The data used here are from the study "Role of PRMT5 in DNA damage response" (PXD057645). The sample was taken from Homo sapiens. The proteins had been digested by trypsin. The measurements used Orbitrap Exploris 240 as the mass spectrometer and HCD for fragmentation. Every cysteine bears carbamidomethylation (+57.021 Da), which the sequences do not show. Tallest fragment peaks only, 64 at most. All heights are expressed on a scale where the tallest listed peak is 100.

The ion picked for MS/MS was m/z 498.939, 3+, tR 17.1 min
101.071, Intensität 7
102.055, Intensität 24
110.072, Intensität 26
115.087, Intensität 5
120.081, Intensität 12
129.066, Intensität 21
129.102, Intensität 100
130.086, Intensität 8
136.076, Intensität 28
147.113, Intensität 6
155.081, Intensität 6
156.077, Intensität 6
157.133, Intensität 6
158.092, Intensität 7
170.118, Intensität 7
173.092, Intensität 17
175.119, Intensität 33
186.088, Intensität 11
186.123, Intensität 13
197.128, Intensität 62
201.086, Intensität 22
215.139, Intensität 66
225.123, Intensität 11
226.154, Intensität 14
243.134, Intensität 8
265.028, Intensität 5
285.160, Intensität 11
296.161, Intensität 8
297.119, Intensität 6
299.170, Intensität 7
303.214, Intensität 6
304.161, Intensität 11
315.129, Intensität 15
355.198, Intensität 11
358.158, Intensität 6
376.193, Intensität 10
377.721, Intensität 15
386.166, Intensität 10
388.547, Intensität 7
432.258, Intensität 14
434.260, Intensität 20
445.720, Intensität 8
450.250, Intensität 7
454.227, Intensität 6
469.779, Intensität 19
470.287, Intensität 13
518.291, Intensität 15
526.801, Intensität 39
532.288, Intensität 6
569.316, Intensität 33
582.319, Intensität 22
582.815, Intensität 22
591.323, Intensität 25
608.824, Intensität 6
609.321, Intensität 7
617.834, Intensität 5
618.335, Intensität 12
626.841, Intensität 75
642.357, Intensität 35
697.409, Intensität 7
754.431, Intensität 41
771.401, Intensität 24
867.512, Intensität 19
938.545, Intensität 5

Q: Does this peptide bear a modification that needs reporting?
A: No.

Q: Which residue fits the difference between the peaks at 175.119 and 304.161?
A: The spacing of 129.042 matches glutamate (E), whose residue mass is 129.043.

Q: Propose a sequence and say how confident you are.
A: EIAENALGKHKER
Match probability: 99%

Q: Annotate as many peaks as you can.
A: {"175.119": "y1", "304.161": "y2", "432.258": "y3", "569.316": "y4", "285.160": "y4++", "697.409": "y5", "754.431": "y6", "377.721": "y6++", "867.512": "y7", "434.260": "y7++", "938.545": "y8", "469.779": "y8++", "526.801": "y9++", "591.323": "y10++", "626.841": "y11++", "243.134": "b2", "158.092": "y1-NH3", "518.291": "y9-NH3++", "582.319": "y10-H2O++", "582.815": "y10-NH3++", "617.834": "y11-H2O++", "225.123": "b2-H2O", "296.161": "b3-H2O", "102.055": "a1", "215.139": "a2", "173.092": "int AE-CO", "186.088": "int NA", "186.123": "int GK", "201.086": "int AE", "297.119": "int AEN-H2O", "299.170": "int NAL", "315.129": "int AEN", "386.166": "int AENA", "110.072": "immonium H"}

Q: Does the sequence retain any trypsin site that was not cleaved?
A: 2 left uncut: after K9 and K11.